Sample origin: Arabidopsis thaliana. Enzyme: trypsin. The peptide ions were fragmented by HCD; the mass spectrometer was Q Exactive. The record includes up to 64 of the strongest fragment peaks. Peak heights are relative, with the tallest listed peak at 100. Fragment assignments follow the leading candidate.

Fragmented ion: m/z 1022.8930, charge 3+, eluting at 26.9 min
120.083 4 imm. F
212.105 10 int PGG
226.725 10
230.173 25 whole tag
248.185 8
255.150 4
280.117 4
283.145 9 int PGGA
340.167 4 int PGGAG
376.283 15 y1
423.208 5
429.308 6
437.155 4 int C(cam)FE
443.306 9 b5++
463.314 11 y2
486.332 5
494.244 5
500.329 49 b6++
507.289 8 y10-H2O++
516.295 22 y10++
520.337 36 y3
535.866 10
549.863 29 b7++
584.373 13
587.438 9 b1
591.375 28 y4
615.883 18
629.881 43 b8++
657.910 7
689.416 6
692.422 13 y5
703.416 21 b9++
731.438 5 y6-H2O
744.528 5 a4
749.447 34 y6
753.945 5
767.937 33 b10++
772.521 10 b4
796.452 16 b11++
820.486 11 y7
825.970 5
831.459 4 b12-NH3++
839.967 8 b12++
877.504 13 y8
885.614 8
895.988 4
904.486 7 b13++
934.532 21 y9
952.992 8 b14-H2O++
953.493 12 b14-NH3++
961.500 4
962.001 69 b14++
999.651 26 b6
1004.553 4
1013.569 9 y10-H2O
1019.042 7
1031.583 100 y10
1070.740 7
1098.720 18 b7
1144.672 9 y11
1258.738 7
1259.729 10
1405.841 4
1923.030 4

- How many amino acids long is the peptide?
  Length: 25 residues.

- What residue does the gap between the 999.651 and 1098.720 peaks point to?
  The residue mass of valine (V) is 99.068, which matches the gap of 99.069.

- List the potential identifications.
    (tmt)-K(tmt)GGALNVC(cam)FEGSEDLPGGAGTAGSK(tmt): 0.99

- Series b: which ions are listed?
  b1, b4, b5, b6, b7, b8, b9, b10, b11, b12, b13 and b14.

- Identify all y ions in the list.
  y1, y2, y3, y4, y5, y6, y7, y8, y9, y10 and y11.

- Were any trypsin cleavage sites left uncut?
  Missed after K1; count 1.